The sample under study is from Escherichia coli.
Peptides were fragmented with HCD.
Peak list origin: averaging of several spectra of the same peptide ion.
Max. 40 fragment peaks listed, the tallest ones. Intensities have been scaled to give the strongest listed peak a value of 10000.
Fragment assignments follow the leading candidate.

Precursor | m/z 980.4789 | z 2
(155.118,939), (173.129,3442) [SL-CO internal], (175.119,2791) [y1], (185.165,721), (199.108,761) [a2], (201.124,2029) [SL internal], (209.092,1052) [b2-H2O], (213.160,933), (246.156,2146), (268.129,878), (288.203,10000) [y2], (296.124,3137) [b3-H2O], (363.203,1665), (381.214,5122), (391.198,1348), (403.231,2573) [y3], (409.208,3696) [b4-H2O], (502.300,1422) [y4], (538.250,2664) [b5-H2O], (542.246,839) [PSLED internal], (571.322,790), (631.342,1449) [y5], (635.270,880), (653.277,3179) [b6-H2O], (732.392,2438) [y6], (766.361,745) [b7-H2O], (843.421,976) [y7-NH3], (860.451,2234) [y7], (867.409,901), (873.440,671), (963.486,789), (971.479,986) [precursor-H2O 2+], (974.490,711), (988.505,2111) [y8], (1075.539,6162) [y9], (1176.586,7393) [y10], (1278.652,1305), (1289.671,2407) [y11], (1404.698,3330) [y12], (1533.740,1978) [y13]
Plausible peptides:
1. EPSLEDLTSQQTEVDLR	99%
Theoretical neutral mass: 1958.9433 Da